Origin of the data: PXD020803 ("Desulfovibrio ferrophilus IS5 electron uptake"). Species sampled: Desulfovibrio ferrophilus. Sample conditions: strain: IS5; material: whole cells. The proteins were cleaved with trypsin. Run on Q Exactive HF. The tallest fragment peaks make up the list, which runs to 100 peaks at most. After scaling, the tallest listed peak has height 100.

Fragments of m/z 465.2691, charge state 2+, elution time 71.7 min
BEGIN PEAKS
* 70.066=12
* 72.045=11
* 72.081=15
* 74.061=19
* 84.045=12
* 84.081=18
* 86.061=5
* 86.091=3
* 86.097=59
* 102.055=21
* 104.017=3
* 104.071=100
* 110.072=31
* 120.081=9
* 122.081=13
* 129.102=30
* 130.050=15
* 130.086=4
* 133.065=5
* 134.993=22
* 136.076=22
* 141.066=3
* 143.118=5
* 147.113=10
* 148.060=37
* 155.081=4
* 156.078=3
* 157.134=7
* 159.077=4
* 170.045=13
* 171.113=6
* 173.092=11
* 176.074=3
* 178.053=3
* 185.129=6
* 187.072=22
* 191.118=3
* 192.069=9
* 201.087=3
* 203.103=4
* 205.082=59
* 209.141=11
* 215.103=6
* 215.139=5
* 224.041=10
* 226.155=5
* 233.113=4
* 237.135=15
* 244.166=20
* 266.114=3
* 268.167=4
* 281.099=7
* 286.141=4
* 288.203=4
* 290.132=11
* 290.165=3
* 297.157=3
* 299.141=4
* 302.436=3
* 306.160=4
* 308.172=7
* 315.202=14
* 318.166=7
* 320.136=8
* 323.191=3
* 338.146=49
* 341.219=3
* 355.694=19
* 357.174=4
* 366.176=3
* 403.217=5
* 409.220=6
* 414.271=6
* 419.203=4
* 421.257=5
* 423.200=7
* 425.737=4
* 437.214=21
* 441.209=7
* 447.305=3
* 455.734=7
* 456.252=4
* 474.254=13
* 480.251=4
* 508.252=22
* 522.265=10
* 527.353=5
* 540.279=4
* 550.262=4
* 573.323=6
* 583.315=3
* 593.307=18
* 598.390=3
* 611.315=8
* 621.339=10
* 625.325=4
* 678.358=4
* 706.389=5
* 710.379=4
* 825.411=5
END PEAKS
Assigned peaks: y1 (147.113), y2 (244.166), y3 (315.202), y4 (414.271), y5 (527.353), y6 (598.390), y1-H2O (129.102), y1-NH3 (130.086), y2-H2O (226.155), y7-H2O++ (341.219), a1 (74.061), a2 (203.103), imm P (70.066), imm V (72.081), imm E-H2O (84.045), imm K-NH3 (84.081), imm L/I (86.097), imm E (102.055)
Best candidate: TETALVAPK - high
Mods: none
Error: +0.8 ppm
Backbone bonds with an ion: 6 of 8
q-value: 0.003
Termini: one end was not made by the enzyme
Stretches of unproven order: T1-T3